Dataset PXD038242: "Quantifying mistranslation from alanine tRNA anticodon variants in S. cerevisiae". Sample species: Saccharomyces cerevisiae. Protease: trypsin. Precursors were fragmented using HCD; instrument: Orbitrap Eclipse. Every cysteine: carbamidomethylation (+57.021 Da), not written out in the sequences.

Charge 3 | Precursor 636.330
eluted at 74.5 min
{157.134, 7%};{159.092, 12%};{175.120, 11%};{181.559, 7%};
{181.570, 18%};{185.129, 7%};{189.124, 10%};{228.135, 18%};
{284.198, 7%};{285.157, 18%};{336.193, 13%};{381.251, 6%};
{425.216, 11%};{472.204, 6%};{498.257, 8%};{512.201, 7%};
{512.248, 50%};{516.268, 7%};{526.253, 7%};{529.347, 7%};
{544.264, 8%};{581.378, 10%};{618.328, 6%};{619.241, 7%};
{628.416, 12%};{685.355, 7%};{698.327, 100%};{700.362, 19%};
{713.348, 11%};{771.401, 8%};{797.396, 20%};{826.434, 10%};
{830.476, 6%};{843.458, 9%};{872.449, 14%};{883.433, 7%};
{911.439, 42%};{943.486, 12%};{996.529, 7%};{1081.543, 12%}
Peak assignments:
y1 +R 175.120
y3 +YS 425.216
y4 +S 512.248
y5 +W 698.327
y6 +V 797.396
y7 +N 911.439
b2 +LA 185.129
a2 157.134
internal GLL 284.198
W immonium 159.092
Top candidate: LAQNDGLLK(+43.01)NVWSYSR
Assignment confidence: unlikely
Alternative assignments: none found
Neutral mass: 1905.968 Da